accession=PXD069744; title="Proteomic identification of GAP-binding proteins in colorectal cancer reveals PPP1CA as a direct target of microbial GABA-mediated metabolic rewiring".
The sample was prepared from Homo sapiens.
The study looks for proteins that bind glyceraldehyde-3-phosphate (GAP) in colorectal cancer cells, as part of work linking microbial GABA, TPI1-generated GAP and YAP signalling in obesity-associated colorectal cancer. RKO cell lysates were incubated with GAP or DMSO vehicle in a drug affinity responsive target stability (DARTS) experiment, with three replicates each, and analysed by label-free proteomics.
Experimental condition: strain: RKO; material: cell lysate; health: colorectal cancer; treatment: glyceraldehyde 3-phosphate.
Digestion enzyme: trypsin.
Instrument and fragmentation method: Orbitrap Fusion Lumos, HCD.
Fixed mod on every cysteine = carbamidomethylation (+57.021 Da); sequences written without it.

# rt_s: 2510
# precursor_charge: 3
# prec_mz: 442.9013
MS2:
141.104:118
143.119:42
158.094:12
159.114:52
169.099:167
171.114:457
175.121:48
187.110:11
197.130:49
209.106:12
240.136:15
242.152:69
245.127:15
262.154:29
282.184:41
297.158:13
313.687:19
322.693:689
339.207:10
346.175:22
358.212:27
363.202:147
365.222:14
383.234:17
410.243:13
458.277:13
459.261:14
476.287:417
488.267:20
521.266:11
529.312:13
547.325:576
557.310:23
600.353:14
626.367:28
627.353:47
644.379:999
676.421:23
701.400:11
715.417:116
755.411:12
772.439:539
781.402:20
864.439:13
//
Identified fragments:
- y5, 557.310
- y7 +SH, 781.402
- y9^2 +LM(+15.99), 521.266
- b2 +SV, 187.110
- b2-H2O, 169.099
- a2, 159.114
First choice: SVVLM(+15.99)SHLGRPD 25%; else ASRRTFSTSASR 10%
Observed mass: 1325.682 Da